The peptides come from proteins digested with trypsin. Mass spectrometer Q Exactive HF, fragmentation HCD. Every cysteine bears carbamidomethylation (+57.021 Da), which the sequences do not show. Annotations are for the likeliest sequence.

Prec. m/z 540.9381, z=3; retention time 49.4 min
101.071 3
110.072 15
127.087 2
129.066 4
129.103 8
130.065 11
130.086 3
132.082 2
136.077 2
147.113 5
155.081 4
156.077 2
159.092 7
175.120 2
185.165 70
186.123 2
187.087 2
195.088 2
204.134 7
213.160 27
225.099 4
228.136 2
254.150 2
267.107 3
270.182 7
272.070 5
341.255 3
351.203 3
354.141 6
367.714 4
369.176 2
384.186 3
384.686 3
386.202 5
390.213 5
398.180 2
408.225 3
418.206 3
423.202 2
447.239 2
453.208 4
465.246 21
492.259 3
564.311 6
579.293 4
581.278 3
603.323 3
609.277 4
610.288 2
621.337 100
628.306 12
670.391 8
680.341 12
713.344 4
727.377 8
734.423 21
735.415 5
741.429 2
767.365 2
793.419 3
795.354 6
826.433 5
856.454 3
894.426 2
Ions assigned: 147.113 (y1) | 628.306 (y5) | 727.377 (y6) | 826.433 (y7) | 423.202 (b4) | 609.277 (b5) | 795.354 (b6) | 398.180 (b6++) | 894.426 (b7) | 129.103 (y1-H2O) | 130.086 (y1-NH3) | 386.202 (y3-H2O) | 610.288 (y5-H2O) | 767.365 (a6) | 101.071 (imm. Q) | 110.072 (imm. H) | 159.092 (imm. W)
Suggested sequence: LDHGWWVVSHEQK
Confidence: confident, 99%
Chemical formula: C75H105N21O20; Error: +4.9 ppm; Order taken from the database: L1-G4, S9-Q12